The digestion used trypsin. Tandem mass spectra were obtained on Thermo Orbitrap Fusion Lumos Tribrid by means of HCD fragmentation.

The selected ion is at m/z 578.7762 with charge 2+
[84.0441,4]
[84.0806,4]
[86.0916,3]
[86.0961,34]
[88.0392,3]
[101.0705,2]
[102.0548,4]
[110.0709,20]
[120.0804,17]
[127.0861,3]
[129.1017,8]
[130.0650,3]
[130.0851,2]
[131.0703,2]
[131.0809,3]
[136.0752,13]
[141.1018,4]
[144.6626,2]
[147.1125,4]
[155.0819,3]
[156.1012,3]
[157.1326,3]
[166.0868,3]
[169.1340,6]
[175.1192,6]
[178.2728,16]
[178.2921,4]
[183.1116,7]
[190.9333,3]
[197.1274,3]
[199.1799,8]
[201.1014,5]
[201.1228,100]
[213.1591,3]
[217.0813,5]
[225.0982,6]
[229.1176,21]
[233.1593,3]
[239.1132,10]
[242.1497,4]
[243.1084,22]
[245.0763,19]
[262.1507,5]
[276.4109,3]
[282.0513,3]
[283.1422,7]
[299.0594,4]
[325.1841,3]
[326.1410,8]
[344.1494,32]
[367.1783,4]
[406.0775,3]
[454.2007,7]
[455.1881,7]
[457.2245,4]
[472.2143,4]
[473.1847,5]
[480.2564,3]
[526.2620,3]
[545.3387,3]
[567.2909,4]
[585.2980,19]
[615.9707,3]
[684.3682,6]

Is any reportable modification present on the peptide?
No, none.

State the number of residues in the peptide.
Its length is 10 residues.

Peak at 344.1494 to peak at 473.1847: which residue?
Observed difference: 129.0353. Matching residue: glutamate (E). Residue mass: 129.0426.

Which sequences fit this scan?
DLDEVLQTHS
Chance of being right: 0.99

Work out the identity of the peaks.
84.0441 Imm-E-H2O, 86.0961 Imm-L/I, 88.0392 a1, 101.0705 Imm-Q, 102.0548 Imm-E, 110.0709 Imm-H, 201.1228 a2, 213.1591 internal-VL, 217.0813 internal-DE-CO, 225.0982 y2-H2O, 229.1176 b2, 239.1132 internal-TH, 242.1497 internal-LQ, 243.1084 y2, 245.0763 internal-DE, 344.1494 b3, 454.2007 y4-H2O, 455.1881 y4-NH3, 472.2143 y4, 473.1847 b4, 480.2564 internal-LQTH, 526.2620 b9^2+, 567.2909 y5-H2O, 585.2980 y5, 684.3682 y6

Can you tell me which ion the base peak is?
Peak at m/z 201.1228, assigned a2: the first 2 residues (DL), charge 1+, minus CO.

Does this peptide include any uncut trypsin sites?
None present.